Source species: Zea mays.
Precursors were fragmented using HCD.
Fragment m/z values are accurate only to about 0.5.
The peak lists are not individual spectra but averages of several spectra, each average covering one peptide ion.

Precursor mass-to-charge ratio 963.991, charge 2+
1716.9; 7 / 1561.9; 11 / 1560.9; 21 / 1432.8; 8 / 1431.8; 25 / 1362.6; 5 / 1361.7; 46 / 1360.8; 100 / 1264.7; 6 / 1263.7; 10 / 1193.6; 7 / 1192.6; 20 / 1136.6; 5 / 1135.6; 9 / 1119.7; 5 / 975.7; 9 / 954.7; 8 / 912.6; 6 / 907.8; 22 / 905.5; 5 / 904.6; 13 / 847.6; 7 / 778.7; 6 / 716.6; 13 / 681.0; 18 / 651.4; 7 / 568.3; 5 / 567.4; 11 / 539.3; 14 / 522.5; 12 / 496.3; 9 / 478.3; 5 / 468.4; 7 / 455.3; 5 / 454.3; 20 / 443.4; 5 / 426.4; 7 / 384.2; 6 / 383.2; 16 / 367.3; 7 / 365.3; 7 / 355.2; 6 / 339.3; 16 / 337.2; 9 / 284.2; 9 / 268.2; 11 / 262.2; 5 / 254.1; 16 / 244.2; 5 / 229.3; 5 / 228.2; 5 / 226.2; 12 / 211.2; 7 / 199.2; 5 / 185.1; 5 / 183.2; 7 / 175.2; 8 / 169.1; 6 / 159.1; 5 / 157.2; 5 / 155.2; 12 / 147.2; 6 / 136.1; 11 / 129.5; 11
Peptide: LPGVEAPAGC(cam)AGPVEFISR (99%)
PTMs: carbamidomethylation on C10
Formula: C85H135N23O26S
Share of listed intensity explained: 70%
Assigned peaks: 157.2 (y1-18); 175.2 (y1); 183.2 (a2); 211.2 (b2); 244.2 (y2-18); 262.2 (y2); 268.2 (b3); 339.3 (a4); 367.3 (b4); 468.4 (a5); 478.3 (b5-18); 496.3 (b5); 522.5 (y4); 539.3 (a6); 567.4 (b6); 568.3 (b6 isotope); 651.4 (y5); 681.0 (y13^2+); 716.6 (y14^2+); 847.6 (y7); 904.6 (y8); 905.5 (y8 isotope); 907.8 (y18^2+); 975.7 (y9); 1135.6 (y10); 1136.6 (y10 isotope); 1192.6 (y11); 1193.6 (y11 isotope); 1263.7 (y12); 1264.7 (y12 isotope); 1360.8 (y13); 1361.7 (y13 isotope); 1431.8 (y14); 1432.8 (y14 isotope); 1560.9 (y15); 1561.9 (y15 isotope); 1716.9 (y17)